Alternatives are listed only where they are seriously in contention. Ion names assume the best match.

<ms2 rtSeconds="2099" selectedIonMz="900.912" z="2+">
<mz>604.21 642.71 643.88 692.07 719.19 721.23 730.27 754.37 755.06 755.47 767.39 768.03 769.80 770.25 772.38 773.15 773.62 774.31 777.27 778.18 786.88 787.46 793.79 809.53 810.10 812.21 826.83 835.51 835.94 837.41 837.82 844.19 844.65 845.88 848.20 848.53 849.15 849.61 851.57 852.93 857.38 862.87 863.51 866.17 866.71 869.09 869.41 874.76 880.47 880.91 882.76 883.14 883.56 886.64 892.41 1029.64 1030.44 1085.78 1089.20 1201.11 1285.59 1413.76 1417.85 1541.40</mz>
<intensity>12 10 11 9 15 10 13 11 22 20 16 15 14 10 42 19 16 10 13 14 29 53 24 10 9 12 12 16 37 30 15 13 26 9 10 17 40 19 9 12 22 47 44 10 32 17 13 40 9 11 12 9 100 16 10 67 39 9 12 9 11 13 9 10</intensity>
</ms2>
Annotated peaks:
1029.64  y9
772.38  b9
869.41  b10 +P
754.37  b9-H2O
1285.59  b14 or y12
1413.76  y13 or b15
First choice: DGAGSQAGQPSNQSQQQL
P(correct): 35%
Could also be: anything else 65%

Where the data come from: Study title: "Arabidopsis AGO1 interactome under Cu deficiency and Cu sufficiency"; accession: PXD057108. organism=Arabidopsis thaliana. Sample conditions: strain: Col-0; material: seedlings; time: 12 days growth; extract: Strep-Tactin affinity purification of TST-AGO1 complexes. The protease used was trypsin. The measurements used Orbitrap Fusion as the mass spectrometer and CID for fragmentation. Fragment tolerance: 0.5 m/z.